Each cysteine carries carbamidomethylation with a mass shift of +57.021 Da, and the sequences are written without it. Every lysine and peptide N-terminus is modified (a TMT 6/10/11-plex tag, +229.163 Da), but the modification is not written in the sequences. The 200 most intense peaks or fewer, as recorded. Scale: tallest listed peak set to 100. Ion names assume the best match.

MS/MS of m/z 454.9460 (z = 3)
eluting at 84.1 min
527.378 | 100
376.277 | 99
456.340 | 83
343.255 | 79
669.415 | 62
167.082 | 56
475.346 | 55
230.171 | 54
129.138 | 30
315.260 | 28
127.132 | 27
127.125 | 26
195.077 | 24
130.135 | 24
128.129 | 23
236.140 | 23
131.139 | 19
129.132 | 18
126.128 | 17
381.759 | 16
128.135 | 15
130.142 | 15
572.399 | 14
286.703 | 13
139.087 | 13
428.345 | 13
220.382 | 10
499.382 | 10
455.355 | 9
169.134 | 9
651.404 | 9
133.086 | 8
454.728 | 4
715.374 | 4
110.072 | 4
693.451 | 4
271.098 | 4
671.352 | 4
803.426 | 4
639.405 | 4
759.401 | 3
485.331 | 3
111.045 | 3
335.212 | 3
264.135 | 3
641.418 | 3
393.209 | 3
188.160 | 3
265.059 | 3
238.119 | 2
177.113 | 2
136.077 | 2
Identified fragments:
m/z 376.277: y(1)
m/z 475.346: y(2)
m/z 572.399: y(3)
m/z 286.703: y(3)(2+)
m/z 343.255: b(1)
m/z 527.378: b(3)
m/z 641.418: y(4)-98
m/z 693.451: b(5)-98
m/z 315.260: a(1)
m/z 428.345: a(2)
m/z 499.382: a(3)
m/z 265.059: int PS(ph)
m/z 230.171: intact tag
m/z 126.128: reporter ion
m/z 127.125: reporter ion
m/z 127.132: reporter ion
m/z 128.129: reporter ion
m/z 128.135: reporter ion
m/z 129.132: reporter ion
m/z 129.138: reporter ion
m/z 130.135: reporter ion
m/z 130.142: reporter ion
m/z 131.139: reporter ion
Proposed peptide: IIAPS(ph)PVK
Confidence: high
Modifications: phosphorylation on S5
Molecular formula: C55[13C]8H110N11[15N]2O17P
Calculated mass: 1361.8089 Da
Mass error: +5.3 ppm
Intensity explained: 65%
Backbone bonds with an ion: 5 of 7
Organism: Mus musculus
Measured neutral mass: 1361.816 Da

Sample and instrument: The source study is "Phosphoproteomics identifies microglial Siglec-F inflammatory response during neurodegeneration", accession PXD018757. The sample under study is from Mus musculus. Sample conditions: method: TMT labelled, phosphopeptide enrichment, LC-MS/MS. Enzyme: trypsin. Fragmentation technique: HCD.